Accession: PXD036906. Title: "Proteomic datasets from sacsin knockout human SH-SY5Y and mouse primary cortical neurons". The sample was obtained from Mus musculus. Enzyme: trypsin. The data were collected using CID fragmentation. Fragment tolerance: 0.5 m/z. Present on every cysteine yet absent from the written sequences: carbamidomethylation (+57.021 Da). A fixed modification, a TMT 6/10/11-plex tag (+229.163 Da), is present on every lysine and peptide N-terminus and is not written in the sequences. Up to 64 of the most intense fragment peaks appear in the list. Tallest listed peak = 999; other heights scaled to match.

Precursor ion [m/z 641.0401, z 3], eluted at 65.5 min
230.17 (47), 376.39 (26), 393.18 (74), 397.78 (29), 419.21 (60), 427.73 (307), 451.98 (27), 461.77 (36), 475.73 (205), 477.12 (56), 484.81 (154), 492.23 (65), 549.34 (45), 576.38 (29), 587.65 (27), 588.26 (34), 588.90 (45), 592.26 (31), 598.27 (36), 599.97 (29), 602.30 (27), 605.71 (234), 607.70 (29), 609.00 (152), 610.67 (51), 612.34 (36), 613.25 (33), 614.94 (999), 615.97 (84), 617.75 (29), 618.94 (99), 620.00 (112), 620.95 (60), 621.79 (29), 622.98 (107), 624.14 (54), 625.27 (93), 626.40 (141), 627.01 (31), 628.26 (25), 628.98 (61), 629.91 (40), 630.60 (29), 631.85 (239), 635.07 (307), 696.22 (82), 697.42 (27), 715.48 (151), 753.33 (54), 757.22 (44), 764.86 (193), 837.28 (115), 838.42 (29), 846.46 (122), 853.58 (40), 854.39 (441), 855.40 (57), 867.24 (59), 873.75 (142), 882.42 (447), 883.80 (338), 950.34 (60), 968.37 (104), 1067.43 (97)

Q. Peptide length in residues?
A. The peptide is 13 residues long.

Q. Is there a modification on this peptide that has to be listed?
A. None.

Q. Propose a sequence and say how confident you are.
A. YVGFGNTVPPQKR [0.99]

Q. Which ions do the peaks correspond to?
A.
ion	m/z
y5	854.39
y5²⁺	427.73
y11²⁺	715.48
y12²⁺	764.86
b1	393.18
b2	492.23
b3	549.34
b4	696.22
b5	753.33
b6	867.24
b7	968.37
b7²⁺	484.81
b8	1067.43
b12²⁺	873.75
y5-NH3	837.28
b7-H2O	950.34
b7-H2O²⁺	475.73
precursor-H2O³⁺	635.07
y5-NH3 M+1	838.42
y5 M+1	855.40

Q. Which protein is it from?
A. ADP-ribosylation factor GTPase-activating protein 1 (Arfgap1, Q9EPJ9), residues 183 to 195.

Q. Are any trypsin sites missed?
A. 1: after K12.

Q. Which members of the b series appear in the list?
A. b1, b2, b3, b4, b5, b6, b7, b8 and b12.

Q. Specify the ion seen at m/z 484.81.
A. m/z 484.81, ion b7²⁺, the first 7 residues (YVGFGNT), charge 2+.